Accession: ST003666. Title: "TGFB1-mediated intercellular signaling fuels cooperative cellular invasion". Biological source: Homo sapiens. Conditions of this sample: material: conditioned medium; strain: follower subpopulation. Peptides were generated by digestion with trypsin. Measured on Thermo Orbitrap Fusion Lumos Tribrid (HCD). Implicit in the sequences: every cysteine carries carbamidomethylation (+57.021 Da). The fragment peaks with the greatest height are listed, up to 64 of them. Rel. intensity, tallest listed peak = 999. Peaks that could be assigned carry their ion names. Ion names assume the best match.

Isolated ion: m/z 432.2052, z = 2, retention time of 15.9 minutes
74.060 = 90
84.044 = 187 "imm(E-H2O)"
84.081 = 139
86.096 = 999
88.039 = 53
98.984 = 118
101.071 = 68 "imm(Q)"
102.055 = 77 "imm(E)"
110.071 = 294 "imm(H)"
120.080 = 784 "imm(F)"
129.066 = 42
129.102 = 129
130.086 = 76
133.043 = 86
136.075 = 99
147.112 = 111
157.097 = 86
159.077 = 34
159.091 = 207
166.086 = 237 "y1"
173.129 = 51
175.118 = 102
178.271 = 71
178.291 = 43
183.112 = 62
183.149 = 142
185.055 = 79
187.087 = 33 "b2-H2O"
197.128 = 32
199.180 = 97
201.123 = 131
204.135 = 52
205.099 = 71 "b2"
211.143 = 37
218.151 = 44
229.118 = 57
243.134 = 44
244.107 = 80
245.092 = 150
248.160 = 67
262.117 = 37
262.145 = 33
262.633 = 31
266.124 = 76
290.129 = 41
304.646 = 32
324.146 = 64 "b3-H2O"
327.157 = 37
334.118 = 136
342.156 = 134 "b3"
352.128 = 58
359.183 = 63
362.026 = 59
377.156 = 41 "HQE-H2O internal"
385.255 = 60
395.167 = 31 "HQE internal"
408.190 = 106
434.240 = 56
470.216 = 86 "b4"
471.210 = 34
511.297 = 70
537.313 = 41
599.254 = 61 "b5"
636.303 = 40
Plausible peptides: {"GFHQEVF": 0.45, "something unlisted": 0.55}